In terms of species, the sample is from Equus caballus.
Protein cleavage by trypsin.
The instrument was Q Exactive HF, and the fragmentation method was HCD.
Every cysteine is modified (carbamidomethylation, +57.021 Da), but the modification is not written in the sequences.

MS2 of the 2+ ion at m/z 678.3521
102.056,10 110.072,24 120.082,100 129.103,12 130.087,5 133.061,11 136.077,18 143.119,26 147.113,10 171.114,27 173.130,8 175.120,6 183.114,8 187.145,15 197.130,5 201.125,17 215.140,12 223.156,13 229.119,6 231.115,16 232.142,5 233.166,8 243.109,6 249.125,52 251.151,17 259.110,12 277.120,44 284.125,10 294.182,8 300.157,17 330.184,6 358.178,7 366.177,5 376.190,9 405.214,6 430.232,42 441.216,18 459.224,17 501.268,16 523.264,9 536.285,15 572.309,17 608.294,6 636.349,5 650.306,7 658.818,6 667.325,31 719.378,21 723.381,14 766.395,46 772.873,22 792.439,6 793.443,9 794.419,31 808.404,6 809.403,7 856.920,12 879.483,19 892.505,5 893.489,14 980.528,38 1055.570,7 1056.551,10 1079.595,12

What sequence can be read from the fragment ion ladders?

A neutral mass of 1354.690 Da follows from the precursor at m/z 678.3521 with charge 2+.

Reading from the C-terminal end, the y series starts at water plus a proton (19.018):
y1 147.113: +128.095 = K
y2 294.182: +147.069 = F
y4 536.285: +242.103 = a gap, perhaps N + Q
y5 667.325: +131.040 = M
y6 766.395: +99.070 = V
y7 879.483: +113.088 = L/I
y8 980.528: +101.045 = T
y9 1079.595: +99.067 = V
Difference between MH+ and the last y ion: 276.10 = a gap, perhaps E + F

b series read N-terminus first; origin at a proton (1.007):
b2 277.120: +276.113 = a gap, perhaps E + F
b3 376.190: +99.070 = V

These singly charged ions give only part of the sequence: <gap 276.113>VTLVM<gap 242.103>FK. L is written for L/I.

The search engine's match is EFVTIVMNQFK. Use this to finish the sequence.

The gap of 276.113 is EF, calculated 276.111.
The gap of 242.103 is NQ, calculated 242.102.
The whole peptide comes to 1354.696 Da, against 1354.690 measured.

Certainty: fairly high
Identified fragments: a1 (102.06), F immonium (120.08), y1-H2O (129.10), y1-NH3 (130.09), y1 (147.11), int(VT-CO) (173.13), int(VT-H2O) (183.11), int(TI-CO) (187.15), int(TI-H2O) (197.13), int(VT) (201.13), int(TI) (215.14), int(NQ) (243.11), a2 (249.13), b2-H2O (259.11), b2 (277.12), y2 (294.18), b3-H2O (358.18), b3 (376.19), y3-NH3 (405.21), b4-H2O (459.22), y4 (536.29), b5-H2O (572.31), y5-NH3 (650.31), y5 (667.33), y6 (766.40), y7 (879.48), y8 (980.53), y9 (1079.60)